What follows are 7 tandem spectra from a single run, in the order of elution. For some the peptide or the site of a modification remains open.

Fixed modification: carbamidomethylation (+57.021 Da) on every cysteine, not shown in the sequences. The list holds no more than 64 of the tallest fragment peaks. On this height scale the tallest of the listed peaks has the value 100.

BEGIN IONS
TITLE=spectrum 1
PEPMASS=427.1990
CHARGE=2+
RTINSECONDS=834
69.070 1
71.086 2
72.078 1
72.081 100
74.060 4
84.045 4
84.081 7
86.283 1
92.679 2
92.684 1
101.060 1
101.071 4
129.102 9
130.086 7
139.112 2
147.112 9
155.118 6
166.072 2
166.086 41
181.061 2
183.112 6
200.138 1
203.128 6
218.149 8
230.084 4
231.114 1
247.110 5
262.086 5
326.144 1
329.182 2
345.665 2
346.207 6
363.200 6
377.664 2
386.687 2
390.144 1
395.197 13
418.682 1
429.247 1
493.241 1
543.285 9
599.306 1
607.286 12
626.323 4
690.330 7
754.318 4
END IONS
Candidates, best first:
  VM(ox)NM(ox)QAK (99%)
Theoretical neutral mass: 852.3834 Da; Error: +0.1 ppm
Peak identities: {"Imm-V": 72.081, "Imm-Q-NH3": 84.045, "Imm-K-NH3": 84.081, "Imm-Q": 101.071, "y1-H2O": 129.102, "y1-NH3": 130.086, "y1": 147.112, "b2-CH4SO": 183.112, "y2-H2O": 200.138, "y2": 218.149, "b2": 247.110, "internal-M(ox)N": 262.086, "y3-NH3": 329.182, "y6-CH4SO++": 345.665, "y3": 346.207, "y6++": 377.664, "internal-NM(ox)Q": 390.144, "precursor-CH4SO++": 395.197, "precursor-NH3++": 418.682, "y4-CH4SO": 429.247, "y4": 493.241, "y5-CH4SO": 543.285, "y5": 607.286, "y6": 754.318}

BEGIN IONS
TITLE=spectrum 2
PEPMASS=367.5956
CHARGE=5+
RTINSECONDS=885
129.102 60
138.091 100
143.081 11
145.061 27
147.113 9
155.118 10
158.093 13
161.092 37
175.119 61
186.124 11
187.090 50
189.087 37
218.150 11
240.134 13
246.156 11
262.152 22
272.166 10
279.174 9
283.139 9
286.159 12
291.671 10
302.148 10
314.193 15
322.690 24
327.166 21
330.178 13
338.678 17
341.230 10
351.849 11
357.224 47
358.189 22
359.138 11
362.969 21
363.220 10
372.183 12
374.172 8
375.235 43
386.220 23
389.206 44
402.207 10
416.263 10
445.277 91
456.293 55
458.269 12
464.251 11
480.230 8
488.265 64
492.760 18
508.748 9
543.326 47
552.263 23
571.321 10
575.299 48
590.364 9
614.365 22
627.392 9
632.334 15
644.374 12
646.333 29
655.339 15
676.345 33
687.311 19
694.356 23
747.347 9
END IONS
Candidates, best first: unidentified

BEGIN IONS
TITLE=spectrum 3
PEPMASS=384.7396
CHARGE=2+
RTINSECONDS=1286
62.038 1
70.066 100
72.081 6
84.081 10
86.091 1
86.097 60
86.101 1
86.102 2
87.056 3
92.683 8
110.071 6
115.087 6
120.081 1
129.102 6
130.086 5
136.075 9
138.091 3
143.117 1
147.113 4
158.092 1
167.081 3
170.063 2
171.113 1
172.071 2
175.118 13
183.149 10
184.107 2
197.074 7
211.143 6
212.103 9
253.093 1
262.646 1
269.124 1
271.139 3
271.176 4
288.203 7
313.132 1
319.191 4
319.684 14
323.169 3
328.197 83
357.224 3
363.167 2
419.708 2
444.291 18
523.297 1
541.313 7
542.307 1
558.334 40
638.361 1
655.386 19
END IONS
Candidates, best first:
  LPNGVLR (85%)
Theoretical neutral mass: 767.4654 Da; Error: -0.9 ppm
Peak identities: {"Imm-P": 70.066, "Imm-V": 72.081, "Imm-L/I": 86.097, "Imm-N": 87.056, "y1-NH3": 158.092, "internal-NG": 172.071, "y1": 175.118, "a2": 183.149, "internal-PN-CO": 184.107, "b2": 211.143, "internal-PN": 212.103, "internal-PNG": 269.124, "internal-NGV": 271.139, "y2-NH3": 271.176, "y2": 288.203, "y6-NH3++": 319.684, "y6++": 328.197, "y4": 444.291, "y5-NH3": 541.313, "y5": 558.334, "y6-NH3": 638.361, "y6": 655.386}

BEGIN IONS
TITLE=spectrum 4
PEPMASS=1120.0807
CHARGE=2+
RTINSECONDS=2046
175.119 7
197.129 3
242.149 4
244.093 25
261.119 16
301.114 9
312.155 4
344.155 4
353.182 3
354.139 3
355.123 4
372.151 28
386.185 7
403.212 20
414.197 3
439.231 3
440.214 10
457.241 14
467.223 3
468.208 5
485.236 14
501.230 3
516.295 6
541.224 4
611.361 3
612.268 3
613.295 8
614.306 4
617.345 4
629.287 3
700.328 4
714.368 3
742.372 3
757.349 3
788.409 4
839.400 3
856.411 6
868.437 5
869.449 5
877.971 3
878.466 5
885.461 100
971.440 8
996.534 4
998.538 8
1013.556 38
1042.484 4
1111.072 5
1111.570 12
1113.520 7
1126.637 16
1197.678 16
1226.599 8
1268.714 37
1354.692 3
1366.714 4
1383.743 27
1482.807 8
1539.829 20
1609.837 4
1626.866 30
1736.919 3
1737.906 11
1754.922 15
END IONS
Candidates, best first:
  AGDQIQSGVDAAIKPGNTLPMR (99%)
Theoretical neutral mass: 2238.1427 Da; Error: +1.9 ppm
Peak identities: {"y1": 175.119, "internal-QI": 242.149, "b3": 244.093, "internal-GDQ": 301.114, "a4": 344.155, "b4-H2O": 354.139, "b4-NH3": 355.123, "b4": 372.151, "y3-NH3": 386.185, "y3": 403.212, "internal-GDQI": 414.197, "a5": 457.241, "b5-H2O": 467.223, "b5-NH3": 468.208, "b5": 485.236, "y4": 516.295, "b6": 613.295, "y5": 617.345, "b7": 700.328, "y6-NH3": 714.368, "b8": 757.349, "y7": 788.409, "b9": 856.411, "y8-NH3": 868.437, "y17-NH3++": 869.449, "y17++": 877.971, "y17++ 13C": 878.466, "y8": 885.461, "b10": 971.440, "y9-NH3": 996.534, "y19++": 998.538, "y9": 1013.556, "b11": 1042.484, "precursor-H2O++": 1111.072, "precursor-NH3++": 1111.570, "b12": 1113.520, "y10": 1126.637, "y11": 1197.678, "b13": 1226.599, "y12": 1268.714, "b14": 1354.692, "y13-NH3": 1366.714, "y13": 1383.743, "y14": 1482.807, "y15": 1539.829, "y16-NH3": 1609.837, "y16": 1626.866, "y17-H2O": 1736.919, "y17-NH3": 1737.906, "y17": 1754.922}

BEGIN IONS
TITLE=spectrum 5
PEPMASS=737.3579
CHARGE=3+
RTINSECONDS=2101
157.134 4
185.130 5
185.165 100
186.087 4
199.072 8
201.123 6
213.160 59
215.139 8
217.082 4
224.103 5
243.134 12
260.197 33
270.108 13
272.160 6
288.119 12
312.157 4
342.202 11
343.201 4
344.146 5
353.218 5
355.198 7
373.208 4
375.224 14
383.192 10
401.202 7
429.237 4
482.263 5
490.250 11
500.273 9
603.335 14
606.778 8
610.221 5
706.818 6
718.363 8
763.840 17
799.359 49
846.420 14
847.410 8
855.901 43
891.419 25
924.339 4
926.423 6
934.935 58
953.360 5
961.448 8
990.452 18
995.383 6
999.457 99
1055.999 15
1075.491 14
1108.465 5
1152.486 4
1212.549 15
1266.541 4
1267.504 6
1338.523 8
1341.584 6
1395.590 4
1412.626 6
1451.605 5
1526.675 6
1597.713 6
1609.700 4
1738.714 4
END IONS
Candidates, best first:
  VLESAIANAEHNDGADIDDLK (99%)
Theoretical neutral mass: 2209.0499 Da; Error: +0.9 ppm
Peak identities: {"internal-AI-CO": 157.134, "internal-AI": 185.130, "a2": 185.165, "internal-AN": 186.087, "internal-ES-H2O": 199.072, "b2": 213.160, "internal-LE-CO": 215.139, "internal-ES": 217.082, "internal-LE": 243.134, "y2": 260.197, "internal-ESA-H2O": 270.108, "internal-SAI": 272.160, "internal-ESA": 288.119, "b3": 342.202, "internal-SAIA": 343.201, "internal-DID": 344.146, "y3": 375.224, "internal-LESA": 401.202, "b4": 429.237, "b5-H2O": 482.263, "y4": 490.250, "b5": 500.273, "y5": 603.335, "y11++": 606.778, "y13++": 706.818, "y6": 718.363, "y14++": 763.840, "y15++": 799.359, "y8": 846.420, "y16++": 855.901, "y17++": 891.419, "y18-NH3++": 926.423, "y18++": 934.935, "y9": 961.448, "y19-H2O++": 990.452, "y19++": 999.457, "y20++": 1055.999, "y10": 1075.491, "y11": 1212.549, "y12": 1341.584, "y13-NH3": 1395.590, "y13": 1412.626, "y14": 1526.675, "y15": 1597.713}

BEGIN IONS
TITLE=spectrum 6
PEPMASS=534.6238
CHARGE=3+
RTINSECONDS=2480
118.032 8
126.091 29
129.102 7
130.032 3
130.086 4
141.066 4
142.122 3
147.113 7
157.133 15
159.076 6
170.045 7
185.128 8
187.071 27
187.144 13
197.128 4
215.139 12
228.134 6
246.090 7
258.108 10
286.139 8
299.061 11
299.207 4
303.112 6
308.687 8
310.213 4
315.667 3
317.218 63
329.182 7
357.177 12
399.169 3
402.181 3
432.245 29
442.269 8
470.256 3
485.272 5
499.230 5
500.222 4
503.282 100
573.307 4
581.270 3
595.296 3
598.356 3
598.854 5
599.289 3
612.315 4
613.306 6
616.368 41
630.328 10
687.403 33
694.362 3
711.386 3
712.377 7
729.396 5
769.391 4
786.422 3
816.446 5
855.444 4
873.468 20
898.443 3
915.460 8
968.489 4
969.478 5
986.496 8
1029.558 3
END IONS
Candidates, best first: not identified

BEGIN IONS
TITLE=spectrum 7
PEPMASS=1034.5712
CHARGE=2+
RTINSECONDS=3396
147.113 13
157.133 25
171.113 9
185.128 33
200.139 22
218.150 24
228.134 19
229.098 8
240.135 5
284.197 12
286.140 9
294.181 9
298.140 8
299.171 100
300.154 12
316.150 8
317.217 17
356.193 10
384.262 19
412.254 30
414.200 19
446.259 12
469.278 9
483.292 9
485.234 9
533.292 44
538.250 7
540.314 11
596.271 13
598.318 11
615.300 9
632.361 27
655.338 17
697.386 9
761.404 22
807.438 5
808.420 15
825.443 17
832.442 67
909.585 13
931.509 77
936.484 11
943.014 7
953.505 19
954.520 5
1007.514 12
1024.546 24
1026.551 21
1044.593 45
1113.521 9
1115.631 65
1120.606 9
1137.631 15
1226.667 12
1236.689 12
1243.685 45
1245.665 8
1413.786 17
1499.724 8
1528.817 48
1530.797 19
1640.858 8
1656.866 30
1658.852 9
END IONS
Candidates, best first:
  ALNLQDK(ac)QAIVAEVSEVAK (99%)
Theoretical neutral mass: 2067.1212 Da; Error: +3.2 ppm
Peak identities: {"y1": 147.113, "a2": 157.133, "internal-VA": 171.113, "b2": 185.128, "y2-H2O": 200.139, "y2": 218.150, "internal-LN": 228.134, "internal-AIV": 284.197, "internal-DK(ac)": 286.140, "internal-EVS-H2O": 298.140, "b3": 299.171, "internal-VAE": 300.154, "internal-EVS": 316.150, "y3": 317.217, "internal-NLQ": 356.193, "a4": 384.262, "b4": 412.254, "internal-QDK(ac)": 414.200, "y4": 446.259, "internal-LNLQ": 469.278, "internal-K(ac)QAI": 483.292, "internal-DK(ac)QA": 485.234, "y5": 533.292, "b5": 540.314, "y6": 632.361, "b6": 655.338, "y7": 761.404, "b7-H2O": 807.438, "b7-NH3": 808.420, "b7": 825.443, "y8": 832.442, "y9": 931.509, "b8-NH3": 936.484, "b8": 953.505, "b9-NH3": 1007.514, "b9": 1024.546, "y10": 1044.593, "y11": 1115.631, "b10-NH3": 1120.606, "b10": 1137.631, "y12-NH3": 1226.667, "b11": 1236.689, "y12": 1243.685, "y13": 1413.786, "y14": 1528.817, "y15": 1656.866}

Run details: Digestion: trypsin. MS/MS fragmentation: HCD.